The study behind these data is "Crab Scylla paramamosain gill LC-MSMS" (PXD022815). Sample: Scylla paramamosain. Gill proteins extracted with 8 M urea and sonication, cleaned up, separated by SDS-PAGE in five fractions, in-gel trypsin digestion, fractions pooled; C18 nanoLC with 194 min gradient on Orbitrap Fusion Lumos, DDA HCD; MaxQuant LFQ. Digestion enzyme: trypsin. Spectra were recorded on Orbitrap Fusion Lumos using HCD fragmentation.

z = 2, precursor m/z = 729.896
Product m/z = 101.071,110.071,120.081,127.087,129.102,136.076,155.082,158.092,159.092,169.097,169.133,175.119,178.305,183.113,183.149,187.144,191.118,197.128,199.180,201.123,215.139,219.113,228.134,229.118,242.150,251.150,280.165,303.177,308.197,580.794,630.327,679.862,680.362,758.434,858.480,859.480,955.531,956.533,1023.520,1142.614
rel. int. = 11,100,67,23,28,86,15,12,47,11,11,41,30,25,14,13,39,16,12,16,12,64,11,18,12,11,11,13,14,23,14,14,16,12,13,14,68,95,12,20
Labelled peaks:
y1 175.119
y2 303.177
y7 858.480
y8 955.531
b2 219.113
y1-NH3 158.092
a2 191.118
immonium Q 101.071
immonium F 120.081
immonium W 159.092
y7 iso1 859.480
Suggested sequence: AFVWPTVQQVQR
Confidence: 90%
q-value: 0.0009